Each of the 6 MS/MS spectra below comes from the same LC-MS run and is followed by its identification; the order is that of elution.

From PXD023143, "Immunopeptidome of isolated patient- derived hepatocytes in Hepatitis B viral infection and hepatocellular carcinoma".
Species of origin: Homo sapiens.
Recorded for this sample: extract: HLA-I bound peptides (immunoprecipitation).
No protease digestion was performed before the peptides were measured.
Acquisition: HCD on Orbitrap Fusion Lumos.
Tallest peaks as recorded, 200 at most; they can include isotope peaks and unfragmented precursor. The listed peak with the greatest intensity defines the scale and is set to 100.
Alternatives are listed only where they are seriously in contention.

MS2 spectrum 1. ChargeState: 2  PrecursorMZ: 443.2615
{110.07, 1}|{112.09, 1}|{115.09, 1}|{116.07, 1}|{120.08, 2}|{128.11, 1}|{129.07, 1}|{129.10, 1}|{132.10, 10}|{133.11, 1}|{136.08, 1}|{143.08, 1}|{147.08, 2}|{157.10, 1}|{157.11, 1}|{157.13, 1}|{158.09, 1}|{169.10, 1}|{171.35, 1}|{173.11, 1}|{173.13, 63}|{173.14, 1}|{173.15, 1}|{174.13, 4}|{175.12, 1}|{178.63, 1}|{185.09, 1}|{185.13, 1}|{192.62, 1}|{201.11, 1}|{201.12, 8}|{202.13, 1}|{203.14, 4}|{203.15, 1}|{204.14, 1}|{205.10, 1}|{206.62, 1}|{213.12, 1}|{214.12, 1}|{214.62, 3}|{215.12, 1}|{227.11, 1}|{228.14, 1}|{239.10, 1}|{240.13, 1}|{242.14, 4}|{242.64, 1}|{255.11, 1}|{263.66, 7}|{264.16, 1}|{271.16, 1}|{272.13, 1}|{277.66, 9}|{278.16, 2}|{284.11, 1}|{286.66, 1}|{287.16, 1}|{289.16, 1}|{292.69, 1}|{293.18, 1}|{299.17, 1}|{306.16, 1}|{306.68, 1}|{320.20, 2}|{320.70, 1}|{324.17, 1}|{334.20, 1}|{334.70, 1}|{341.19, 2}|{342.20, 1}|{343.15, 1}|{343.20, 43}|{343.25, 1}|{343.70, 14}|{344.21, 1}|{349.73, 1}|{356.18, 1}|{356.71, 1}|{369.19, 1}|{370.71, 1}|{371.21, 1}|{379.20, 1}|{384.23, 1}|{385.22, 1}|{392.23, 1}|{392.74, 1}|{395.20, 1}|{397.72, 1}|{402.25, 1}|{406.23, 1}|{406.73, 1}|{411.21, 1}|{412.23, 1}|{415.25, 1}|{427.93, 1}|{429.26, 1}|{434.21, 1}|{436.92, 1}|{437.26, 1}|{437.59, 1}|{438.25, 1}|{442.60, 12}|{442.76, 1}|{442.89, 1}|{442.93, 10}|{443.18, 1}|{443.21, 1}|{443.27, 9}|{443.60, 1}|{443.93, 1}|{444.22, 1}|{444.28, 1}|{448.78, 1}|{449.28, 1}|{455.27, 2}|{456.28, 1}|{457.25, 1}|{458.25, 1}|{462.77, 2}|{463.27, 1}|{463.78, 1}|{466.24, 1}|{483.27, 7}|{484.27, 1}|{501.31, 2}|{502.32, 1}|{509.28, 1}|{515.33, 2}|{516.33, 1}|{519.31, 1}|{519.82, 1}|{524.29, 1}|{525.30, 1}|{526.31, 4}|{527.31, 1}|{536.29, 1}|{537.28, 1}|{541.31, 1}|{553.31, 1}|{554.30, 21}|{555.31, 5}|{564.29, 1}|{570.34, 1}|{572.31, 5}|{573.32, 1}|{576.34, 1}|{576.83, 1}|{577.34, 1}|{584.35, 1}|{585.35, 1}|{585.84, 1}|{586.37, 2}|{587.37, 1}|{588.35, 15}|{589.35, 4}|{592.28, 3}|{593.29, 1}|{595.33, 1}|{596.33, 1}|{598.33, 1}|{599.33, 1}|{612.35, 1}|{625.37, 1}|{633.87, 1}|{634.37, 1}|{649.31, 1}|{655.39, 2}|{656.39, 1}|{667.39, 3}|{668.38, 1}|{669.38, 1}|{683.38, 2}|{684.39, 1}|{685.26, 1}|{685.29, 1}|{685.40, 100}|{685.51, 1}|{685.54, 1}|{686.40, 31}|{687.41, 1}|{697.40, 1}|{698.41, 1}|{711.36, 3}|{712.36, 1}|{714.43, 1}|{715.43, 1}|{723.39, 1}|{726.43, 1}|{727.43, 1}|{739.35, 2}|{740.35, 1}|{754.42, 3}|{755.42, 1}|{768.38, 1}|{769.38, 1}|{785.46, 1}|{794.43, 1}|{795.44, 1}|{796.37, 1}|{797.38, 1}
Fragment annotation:
* 132.10 = y1
* 203.14 = y2
* 501.31 = y5
* 588.35 = y6
* 685.40 = y7
* 343.20 = y7^2+
* 201.12 = b2
* 541.31 = b5
* 612.35 = b6
* 683.38 = b7
* 754.42 = b8
* 185.13 = y2-H2O
* 570.34 = y6-H2O
* 667.39 = y7-H2O
* 668.38 = y7-NH3
* 334.20 = y7-H2O^2+
* 173.13 = a2
* 584.35 = a6
* 655.39 = a7
* 726.43 = a8
* 115.09 = internal AA-CO
* 143.08 = internal AA
* 157.10 = internal PS-CO
* 185.09 = internal PS
* 214.12 = internal AAA
* 341.19 = internal PSR
* 412.23 = internal PSRA
* 483.27 = internal PSRAA
* 554.30 = internal PSRAAA
* 112.09 = Imm-R-NH3
* 133.11 = y1 isotope
* 174.13 = a2 isotope
* 202.13 = b2 isotope
* 204.14 = y2 isotope
* 334.70 = y7-H2O^2+ isotope
* 342.20 = internal PSR isotope
* 343.70 = y7^2+ isotope
* 344.21 = y7^2+ 2nd isotope
* 484.27 = internal PSRAA isotope
* 502.32 = y5 isotope
* 555.31 = internal PSRAAA isotope
* 589.35 = y6 isotope
* 656.39 = a7 isotope
* 669.38 = y7-NH3 isotope
* 684.39 = b7 isotope
* 686.40 = y7 isotope
* 687.41 = y7 2nd isotope
* 727.43 = a8 isotope
* 755.42 = b8 isotope
Best match: SLPSRAAAL
Posterior probability: 99%
Modifications: none | Protein match: Non-receptor tyrosine-protein kinase TYK2 (TYK2, P29597)
Probably co-isolated: RRDLAQALINR, charge 3, m/z 442.60; its peaks: y1 175.12, y2 289.16, y3 402.25, y4 515.33, y5 586.37, y6 714.43, y7 785.46

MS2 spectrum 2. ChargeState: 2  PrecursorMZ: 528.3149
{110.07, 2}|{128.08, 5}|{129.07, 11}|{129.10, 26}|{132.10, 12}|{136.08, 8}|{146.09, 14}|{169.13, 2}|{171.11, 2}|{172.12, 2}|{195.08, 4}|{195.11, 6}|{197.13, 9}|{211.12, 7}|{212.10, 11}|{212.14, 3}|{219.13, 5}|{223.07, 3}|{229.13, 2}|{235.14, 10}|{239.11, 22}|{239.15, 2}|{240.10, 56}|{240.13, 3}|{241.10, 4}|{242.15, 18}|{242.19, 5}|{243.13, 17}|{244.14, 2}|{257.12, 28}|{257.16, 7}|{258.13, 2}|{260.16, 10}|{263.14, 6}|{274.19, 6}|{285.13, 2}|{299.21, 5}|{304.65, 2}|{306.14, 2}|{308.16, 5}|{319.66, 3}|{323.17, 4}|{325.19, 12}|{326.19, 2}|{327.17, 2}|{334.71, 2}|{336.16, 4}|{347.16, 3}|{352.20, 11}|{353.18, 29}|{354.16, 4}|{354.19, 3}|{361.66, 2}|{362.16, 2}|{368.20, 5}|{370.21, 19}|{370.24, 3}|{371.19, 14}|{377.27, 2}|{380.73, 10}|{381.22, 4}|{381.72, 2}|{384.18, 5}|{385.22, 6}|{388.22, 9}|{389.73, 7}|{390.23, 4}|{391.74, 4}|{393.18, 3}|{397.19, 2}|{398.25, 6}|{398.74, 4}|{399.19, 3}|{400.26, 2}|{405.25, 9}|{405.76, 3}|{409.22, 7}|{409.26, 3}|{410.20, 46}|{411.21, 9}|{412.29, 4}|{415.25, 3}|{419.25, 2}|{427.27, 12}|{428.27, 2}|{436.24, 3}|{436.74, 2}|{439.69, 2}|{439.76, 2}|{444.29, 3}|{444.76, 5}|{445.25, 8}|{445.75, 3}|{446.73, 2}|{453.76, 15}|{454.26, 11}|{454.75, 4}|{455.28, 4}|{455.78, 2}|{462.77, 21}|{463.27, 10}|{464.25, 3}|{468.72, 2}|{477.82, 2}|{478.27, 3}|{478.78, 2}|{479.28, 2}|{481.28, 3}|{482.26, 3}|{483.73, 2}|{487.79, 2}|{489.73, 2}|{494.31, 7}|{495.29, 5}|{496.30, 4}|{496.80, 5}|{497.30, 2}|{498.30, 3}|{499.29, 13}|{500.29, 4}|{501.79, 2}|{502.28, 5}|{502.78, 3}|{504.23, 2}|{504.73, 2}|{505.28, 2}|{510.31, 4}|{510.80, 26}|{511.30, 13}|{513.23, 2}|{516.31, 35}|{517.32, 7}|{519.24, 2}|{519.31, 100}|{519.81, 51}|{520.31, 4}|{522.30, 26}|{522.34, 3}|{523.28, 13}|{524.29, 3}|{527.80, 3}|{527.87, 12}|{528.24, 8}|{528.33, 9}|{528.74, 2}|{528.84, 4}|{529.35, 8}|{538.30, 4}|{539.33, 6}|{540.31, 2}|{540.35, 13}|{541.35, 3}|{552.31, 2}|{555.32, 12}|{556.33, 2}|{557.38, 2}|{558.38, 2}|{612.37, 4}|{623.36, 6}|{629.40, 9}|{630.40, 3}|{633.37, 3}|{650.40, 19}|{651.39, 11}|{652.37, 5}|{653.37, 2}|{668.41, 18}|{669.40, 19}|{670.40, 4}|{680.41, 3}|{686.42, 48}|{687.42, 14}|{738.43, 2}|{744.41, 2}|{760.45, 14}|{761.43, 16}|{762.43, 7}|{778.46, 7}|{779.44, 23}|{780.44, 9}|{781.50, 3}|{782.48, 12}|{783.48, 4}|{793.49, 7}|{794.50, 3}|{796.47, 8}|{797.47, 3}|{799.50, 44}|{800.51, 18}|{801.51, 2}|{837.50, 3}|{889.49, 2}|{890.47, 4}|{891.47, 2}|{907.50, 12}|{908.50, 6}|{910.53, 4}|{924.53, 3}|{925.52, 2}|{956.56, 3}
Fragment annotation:
* 132.10 = y1
* 260.16 = y2
* 388.22 = y3
* 516.31 = y4
* 629.40 = y5
* 686.42 = y6
* 799.50 = y7
* 400.26 = y7^2+
* 257.12 = b2
* 370.21 = b3
* 540.31 = b5
* 668.41 = b6
* 334.71 = b6^2+
* 796.47 = b7
* 398.74 = b7^2+
* 924.53 = b8
* 462.77 = b8^2+
* 242.15 = y2-H2O
* 243.13 = y2-NH3
* 371.19 = y3-NH3
* 498.30 = y4-H2O
* 499.29 = y4-NH3
* 612.37 = y5-NH3
* 669.40 = y6-NH3
* 782.48 = y7-NH3
* 391.74 = y7-NH3^2+
* 910.53 = y8-NH3
* 239.11 = b2-H2O
* 240.10 = b2-NH3
* 352.20 = b3-H2O
* 353.18 = b3-NH3
* 409.22 = b4-H2O
* 410.20 = b4-NH3
* 522.30 = b5-H2O
* 523.28 = b5-NH3
* 650.40 = b6-H2O
* 651.39 = b6-NH3
* 778.46 = b7-H2O
* 779.44 = b7-NH3
* 389.73 = b7-H2O^2+
* 390.23 = b7-NH3^2+
* 907.50 = b8-NH3
* 453.76 = b8-H2O^2+
* 454.26 = b8-NH3^2+
* 229.13 = a2
* 519.31 = precursor-H2O^2+
* 171.11 = internal LG
* 242.19 = internal LK
* 257.16 = internal KQ
* 299.21 = internal GLK
* 370.24 = internal LKQ
* 385.22 = internal KQQ
* 412.29 = internal LGLK
* 427.27 = internal GLKQ
* 241.10 = b2-NH3 isotope
* 244.14 = y2-NH3 isotope
* 258.13 = b2 isotope
* 354.19 = b3-NH3 isotope
* 411.21 = b4-NH3 isotope
* 428.27 = internal GLKQ isotope
* 454.75 = b8-NH3^2+ isotope
* 463.27 = b8^2+ isotope
* 500.29 = y4-NH3 isotope
* 517.32 = y4 isotope
* 519.81 = precursor-H2O^2+ isotope
* 520.31 = precursor-H2O^2+ 2nd isotope
* 524.29 = b5-NH3 isotope
* 630.40 = y5 isotope
* 670.40 = y6-NH3 isotope
* 687.42 = y6 isotope
* 780.44 = b7-NH3 isotope
* 783.48 = y7-NH3 isotope
* 797.47 = b7 isotope
* 800.51 = y7 isotope
* 801.51 = y7 2nd isotope
* 908.50 = b8-NH3 isotope
Best match: QQLGLKQQI
Posterior probability: 99%
Modifications: none | Protein match: COP9 signalosome complex subunit 7a (COPS7A, Q9UBW8)

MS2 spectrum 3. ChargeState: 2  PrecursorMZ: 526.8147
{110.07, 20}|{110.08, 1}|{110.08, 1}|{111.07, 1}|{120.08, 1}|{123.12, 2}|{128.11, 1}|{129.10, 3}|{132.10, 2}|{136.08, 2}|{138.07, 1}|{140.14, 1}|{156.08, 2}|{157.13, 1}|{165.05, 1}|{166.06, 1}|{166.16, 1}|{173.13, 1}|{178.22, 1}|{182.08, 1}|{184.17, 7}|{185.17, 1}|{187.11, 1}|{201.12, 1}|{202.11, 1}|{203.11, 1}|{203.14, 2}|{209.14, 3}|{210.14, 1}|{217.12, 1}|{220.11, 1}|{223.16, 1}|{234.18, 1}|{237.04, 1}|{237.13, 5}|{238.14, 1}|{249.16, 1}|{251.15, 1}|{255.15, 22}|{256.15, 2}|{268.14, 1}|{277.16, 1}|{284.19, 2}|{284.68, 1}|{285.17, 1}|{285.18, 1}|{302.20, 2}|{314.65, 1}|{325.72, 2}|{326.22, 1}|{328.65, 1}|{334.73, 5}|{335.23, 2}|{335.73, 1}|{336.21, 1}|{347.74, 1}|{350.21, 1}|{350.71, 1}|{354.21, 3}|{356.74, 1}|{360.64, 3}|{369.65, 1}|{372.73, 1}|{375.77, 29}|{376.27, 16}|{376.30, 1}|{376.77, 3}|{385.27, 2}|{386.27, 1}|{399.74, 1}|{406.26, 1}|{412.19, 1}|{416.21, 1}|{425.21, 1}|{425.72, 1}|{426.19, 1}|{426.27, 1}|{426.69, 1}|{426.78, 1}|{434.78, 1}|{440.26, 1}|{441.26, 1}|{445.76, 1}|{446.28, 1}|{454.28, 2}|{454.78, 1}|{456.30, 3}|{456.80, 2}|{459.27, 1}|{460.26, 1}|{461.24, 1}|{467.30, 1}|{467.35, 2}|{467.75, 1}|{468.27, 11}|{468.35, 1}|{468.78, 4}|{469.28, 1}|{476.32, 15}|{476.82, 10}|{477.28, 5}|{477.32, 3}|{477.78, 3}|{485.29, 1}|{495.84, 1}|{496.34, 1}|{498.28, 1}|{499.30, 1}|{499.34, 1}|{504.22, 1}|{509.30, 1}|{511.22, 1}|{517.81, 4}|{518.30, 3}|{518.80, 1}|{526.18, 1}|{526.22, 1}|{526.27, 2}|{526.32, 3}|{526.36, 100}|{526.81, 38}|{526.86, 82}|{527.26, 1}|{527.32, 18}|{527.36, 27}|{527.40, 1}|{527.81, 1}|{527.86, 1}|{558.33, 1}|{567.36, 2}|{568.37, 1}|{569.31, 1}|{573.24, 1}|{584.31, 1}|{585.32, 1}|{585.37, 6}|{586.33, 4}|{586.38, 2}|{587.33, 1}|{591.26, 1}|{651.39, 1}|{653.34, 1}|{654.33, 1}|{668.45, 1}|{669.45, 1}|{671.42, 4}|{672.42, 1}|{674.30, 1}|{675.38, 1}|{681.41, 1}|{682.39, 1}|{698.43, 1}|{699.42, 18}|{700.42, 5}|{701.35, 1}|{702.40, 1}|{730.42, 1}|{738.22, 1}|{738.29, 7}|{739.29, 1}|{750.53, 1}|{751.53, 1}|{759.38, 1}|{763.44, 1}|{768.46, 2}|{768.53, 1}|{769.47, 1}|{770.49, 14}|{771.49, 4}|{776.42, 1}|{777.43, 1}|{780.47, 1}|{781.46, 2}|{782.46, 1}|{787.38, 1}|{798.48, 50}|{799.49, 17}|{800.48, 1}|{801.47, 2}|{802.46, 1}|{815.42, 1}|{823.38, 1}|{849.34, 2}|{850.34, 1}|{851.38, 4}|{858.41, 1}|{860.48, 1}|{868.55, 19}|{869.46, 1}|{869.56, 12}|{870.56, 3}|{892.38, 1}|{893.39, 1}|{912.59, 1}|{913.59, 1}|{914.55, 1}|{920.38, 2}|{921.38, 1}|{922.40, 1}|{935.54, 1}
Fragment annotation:
* 255.15 = y2
* 354.21 = y3
* 467.30 = y4
* 768.46 = y7
* 285.17 = b2
* 586.33 = b5
* 699.42 = b6
* 350.21 = b6^2+
* 798.48 = b7
* 399.74 = b7^2+
* 935.54 = b8
* 468.27 = b8^2+
* 237.13 = y2-H2O
* 268.14 = b2-NH3
* 569.31 = b5-NH3
* 681.41 = b6-H2O
* 682.39 = b6-NH3
* 780.47 = b7-H2O
* 781.46 = b7-NH3
* 459.27 = b8-H2O^2+
* 558.33 = a5
* 671.42 = a6
* 770.49 = a7
* 517.81 = precursor-H2O^2+
* 518.30 = precursor-NH3^2+
* 526.81 = precursor^2+
* 173.13 = internal SL-CO
* 201.12 = internal SL
* 110.07 = Imm-H
* 111.07 = Imm-H isotope
* 238.14 = y2-H2O isotope
* 256.15 = y2 isotope
* 350.71 = b6^2+ isotope
* 468.78 = b8^2+ isotope
* 469.28 = b8^2+ 2nd isotope
* 518.80 = precursor-NH3^2+ isotope
* 527.32 = precursor^2+ isotope
* 527.81 = precursor^2+ 2nd isotope
* 587.33 = b5 isotope
* 672.42 = a6 isotope
* 700.42 = b6 isotope
* 769.47 = y7 isotope
* 771.49 = a7 isotope
* 782.46 = b7-NH3 isotope
* 799.49 = b7 isotope
Best match: QRTSLIVHV
Posterior probability: 99%
Modifications: none | Protein match: Zinc finger protein OZF (ZNF146, Q15072)

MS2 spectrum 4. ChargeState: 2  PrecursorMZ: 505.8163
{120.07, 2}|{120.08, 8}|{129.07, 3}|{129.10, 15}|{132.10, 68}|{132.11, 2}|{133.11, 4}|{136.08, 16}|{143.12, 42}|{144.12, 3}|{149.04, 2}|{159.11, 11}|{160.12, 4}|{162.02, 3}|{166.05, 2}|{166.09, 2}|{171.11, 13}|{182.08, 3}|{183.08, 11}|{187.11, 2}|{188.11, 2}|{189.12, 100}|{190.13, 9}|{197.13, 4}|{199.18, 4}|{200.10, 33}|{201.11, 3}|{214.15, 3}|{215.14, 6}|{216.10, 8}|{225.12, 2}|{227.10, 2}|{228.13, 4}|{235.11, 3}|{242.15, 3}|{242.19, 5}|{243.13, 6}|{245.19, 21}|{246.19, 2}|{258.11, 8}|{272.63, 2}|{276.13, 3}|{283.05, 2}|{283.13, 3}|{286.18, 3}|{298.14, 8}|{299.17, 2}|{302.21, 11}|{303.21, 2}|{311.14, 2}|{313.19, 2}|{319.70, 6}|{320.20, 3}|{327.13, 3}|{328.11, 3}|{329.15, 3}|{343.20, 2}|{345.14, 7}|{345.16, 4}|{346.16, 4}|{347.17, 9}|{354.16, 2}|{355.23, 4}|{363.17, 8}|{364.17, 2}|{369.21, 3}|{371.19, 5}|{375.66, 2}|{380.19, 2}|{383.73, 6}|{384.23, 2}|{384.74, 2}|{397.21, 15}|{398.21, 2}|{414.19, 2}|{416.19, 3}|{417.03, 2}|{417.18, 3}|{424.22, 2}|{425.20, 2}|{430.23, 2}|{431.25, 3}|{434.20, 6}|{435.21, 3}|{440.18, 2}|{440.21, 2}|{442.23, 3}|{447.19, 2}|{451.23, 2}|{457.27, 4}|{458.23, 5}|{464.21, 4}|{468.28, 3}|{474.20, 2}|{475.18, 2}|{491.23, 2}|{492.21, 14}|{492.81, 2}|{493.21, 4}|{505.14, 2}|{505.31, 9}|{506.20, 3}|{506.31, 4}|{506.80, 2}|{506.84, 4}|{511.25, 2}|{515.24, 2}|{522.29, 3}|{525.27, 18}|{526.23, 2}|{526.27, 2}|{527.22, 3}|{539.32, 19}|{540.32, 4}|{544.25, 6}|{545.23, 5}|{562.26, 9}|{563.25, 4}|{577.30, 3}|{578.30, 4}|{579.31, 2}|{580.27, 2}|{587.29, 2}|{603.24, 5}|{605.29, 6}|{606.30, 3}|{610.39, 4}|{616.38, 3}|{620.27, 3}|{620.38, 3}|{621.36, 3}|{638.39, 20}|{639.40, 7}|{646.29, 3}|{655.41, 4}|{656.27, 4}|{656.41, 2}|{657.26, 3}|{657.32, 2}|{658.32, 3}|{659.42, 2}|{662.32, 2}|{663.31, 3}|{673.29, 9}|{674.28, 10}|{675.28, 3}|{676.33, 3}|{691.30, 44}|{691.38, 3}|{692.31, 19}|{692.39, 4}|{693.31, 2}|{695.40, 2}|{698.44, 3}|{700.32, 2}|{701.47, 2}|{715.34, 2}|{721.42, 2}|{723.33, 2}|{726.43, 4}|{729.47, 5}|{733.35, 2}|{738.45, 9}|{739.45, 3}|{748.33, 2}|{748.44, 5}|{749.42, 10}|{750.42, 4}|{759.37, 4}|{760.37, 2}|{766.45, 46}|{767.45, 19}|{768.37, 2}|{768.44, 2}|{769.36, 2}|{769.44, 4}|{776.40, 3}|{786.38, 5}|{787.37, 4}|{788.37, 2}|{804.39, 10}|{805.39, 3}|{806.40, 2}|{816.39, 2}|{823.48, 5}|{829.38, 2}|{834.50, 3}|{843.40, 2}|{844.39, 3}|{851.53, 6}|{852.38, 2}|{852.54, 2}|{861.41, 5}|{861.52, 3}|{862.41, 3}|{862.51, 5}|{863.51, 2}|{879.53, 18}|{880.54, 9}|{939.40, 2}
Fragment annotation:
* 132.10 = y1
* 245.19 = y2
* 769.44 = y7
* 242.19 = b2
* 468.28 = b4
* 539.32 = b5
* 319.70 = b6^2+
* 766.45 = b7
* 383.73 = b7^2+
* 879.53 = b8
* 355.23 = y3-H2O
* 522.29 = b5-NH3
* 620.38 = b6-H2O
* 621.36 = b6-NH3
* 748.44 = b7-H2O
* 749.42 = b7-NH3
* 861.52 = b8-H2O
* 862.51 = b8-NH3
* 738.45 = a7
* 851.53 = a8
* 298.14 = internal PEA
* 299.17 = internal AVQ
* 397.21 = internal PEAV
* 525.27 = internal PEAVQ
* 133.11 = y1 isotope
* 246.19 = y2 isotope
* 320.20 = b6^2+ isotope
* 384.23 = b7^2+ isotope
* 398.21 = internal PEAV isotope
* 526.27 = internal PEAVQ isotope
* 540.32 = b5 isotope
* 739.45 = a7 isotope
* 750.42 = b7-NH3 isotope
* 767.45 = b7 isotope
* 852.54 = a8 isotope
* 863.51 = b8-NH3 isotope
* 880.54 = b8 isotope
Best match: KLPEAVQLI
Posterior probability: 99%
Modifications: none | Protein match: Gamma-soluble NSF attachment protein (NAPG, Q99747)

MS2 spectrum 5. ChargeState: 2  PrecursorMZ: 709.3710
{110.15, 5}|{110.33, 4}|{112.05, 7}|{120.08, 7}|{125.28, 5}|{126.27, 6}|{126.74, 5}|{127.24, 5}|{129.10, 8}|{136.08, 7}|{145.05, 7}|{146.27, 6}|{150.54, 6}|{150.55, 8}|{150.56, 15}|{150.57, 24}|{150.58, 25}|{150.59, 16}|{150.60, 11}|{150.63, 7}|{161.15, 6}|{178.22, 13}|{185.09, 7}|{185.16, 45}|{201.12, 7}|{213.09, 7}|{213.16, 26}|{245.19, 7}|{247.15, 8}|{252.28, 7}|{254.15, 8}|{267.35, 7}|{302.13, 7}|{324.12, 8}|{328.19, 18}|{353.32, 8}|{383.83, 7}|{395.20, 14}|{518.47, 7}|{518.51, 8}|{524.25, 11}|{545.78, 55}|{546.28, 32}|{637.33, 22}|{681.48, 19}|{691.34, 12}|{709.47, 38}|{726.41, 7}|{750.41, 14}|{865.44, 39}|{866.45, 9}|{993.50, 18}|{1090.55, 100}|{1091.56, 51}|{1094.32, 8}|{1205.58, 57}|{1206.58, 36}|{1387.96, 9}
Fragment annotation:
* 395.20 = y3
* 524.25 = y4
* 637.33 = y5
* 750.41 = y6
* 865.44 = y7
* 993.50 = y8
* 1090.55 = y9
* 545.78 = y9^2+
* 1205.58 = y10
* 213.16 = b2
* 328.19 = b3
* 185.16 = a2
* 185.09 = internal DP-CO
* 213.09 = internal DP
* 136.08 = Imm-Y
* 546.28 = y9^2+ isotope
* 866.45 = y7 isotope
* 1091.56 = y9 isotope
* 1206.58 = y10 isotope
Best match: VIDPQDLLEGRY
Posterior probability: 99%
Modifications: none | Protein match: Syndecan-4 (SDC4, P31431)

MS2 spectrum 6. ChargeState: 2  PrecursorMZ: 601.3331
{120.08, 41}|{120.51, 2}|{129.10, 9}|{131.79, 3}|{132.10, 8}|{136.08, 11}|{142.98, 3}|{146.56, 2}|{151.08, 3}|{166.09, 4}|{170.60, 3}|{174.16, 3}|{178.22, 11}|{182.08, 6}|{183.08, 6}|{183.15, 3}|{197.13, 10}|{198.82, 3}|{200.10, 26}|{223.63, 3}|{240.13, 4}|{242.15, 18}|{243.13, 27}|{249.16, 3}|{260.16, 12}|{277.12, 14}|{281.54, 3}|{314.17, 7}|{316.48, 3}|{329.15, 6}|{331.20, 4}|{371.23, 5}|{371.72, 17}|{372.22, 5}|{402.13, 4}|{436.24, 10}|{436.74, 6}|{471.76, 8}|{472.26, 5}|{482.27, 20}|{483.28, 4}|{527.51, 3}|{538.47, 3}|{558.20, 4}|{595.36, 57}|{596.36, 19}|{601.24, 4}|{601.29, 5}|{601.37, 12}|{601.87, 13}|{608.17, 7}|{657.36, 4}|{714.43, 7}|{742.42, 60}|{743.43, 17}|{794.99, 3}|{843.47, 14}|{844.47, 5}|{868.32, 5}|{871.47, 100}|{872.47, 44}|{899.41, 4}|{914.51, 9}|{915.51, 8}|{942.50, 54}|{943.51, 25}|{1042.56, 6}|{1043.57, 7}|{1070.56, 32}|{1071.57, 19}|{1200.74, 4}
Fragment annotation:
* 132.10 = y1
* 260.16 = y2
* 331.20 = y3
* 482.27 = b4
* 595.36 = b5
* 742.42 = b6
* 371.72 = b6^2+
* 871.47 = b7
* 436.24 = b7^2+
* 942.50 = b8
* 471.76 = b8^2+
* 1070.56 = b9
* 242.15 = y2-H2O
* 243.13 = y2-NH3
* 314.17 = y3-NH3
* 714.43 = a6
* 843.47 = a7
* 914.51 = a8
* 1042.56 = a9
* 200.10 = internal AQ
* 277.12 = internal FE
* 329.15 = internal EAQ
* 120.08 = Imm-F
* 372.22 = b6^2+ isotope
* 436.74 = b7^2+ isotope
* 472.26 = b8^2+ isotope
* 483.28 = b4 isotope
* 596.36 = b5 isotope
* 743.43 = b6 isotope
* 844.47 = a7 isotope
* 872.47 = b7 isotope
* 915.51 = a8 isotope
* 943.51 = b8 isotope
* 1043.57 = a9 isotope
* 1071.57 = b9 isotope
Best match: RLPDIFEAQI
Posterior probability: 99%
Modifications: none | Protein match: Keratin, type II cytoskeletal 7 (KRT7, P08729)